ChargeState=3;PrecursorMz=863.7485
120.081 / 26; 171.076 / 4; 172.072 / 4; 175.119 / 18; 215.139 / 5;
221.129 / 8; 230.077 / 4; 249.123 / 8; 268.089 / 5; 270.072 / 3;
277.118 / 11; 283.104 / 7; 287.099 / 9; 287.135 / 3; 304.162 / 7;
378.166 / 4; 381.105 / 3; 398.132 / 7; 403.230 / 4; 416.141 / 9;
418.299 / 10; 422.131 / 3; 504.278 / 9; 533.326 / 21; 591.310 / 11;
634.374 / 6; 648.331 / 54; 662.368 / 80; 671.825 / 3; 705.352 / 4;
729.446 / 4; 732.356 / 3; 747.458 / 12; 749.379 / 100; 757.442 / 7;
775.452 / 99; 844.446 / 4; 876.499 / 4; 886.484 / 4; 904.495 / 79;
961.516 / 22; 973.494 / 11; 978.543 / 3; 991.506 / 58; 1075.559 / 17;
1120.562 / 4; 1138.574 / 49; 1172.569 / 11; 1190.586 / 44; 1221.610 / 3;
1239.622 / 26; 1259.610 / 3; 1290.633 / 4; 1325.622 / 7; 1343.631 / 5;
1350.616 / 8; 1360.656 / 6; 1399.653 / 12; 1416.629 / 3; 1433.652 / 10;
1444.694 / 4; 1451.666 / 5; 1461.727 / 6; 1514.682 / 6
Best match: [TMTpro]-LDEIEGNDC[Carbamidomethyl]TFEITGSTVER
Reliability: 99%
Modified residues: a TMTpro tag on the N-terminus and carbamidomethylation on C9 | Monoisotopic mass: 2588.2237 Da | Intensity explained: 92% | Backbone bonds with an ion: 18 of 19 | Observed mass: 2588.224 Da | Stretches of unproven order: E12-I13
Annotated peaks: 120.081 [imm F]; 172.072 [internal-GN]; 175.119 [y_1+]; 215.139 [internal-IT]; 221.129 [internal-TF-CO]; 230.077 [internal-ND]; 249.123 [internal-TF]; 277.118 [internal-FE]; 287.099 [internal-GND]; 287.135 [y_2-NH3+]; 304.162 [y_2+]; 378.166 [internal-TFE]; 403.230 [y_3+]; 416.141 [internal-EGND]; 418.299 [b_1+]; 504.278 [y_4+]; 533.326 [b_2+]; 591.310 [y_5+]; 634.374 [a_3+]; 648.331 [y_6+]; 662.368 [b_3+]; 732.356 [y_7-NH3+]; 747.458 [a_4+]; 749.379 [y_7+]; 757.442 [b_4-H2O+]; 775.452 [b_4+]; 844.446 [y_8-H2O+]; 876.499 [a_5+]; 886.484 [b_5-H2O+]; 904.495 [b_5+]; 961.516 [b_6+]; 973.494 [y_9-H2O+]; 991.506 [y_9+]; 1075.559 [b_7+]; 1120.562 [y_10-H2O+]; 1138.574 [y_10+]; 1172.569 [b_8-H2O+]; 1190.586 [b_8+]; 1221.610 [y_11-H2O+]; 1239.622 [y_11+]; 1350.616 [b_9+]; 1399.653 [y_12+]; 1433.652 [b_10-H2O+]; 1451.666 [b_10+]; 1514.682 [y_13+]

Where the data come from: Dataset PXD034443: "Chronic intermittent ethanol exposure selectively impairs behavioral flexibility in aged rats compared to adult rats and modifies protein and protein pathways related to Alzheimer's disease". The sample was taken from Rattus norvegicus. The proteins had been digested by trypsin. For these measurements the instrument was Q Exactive HF.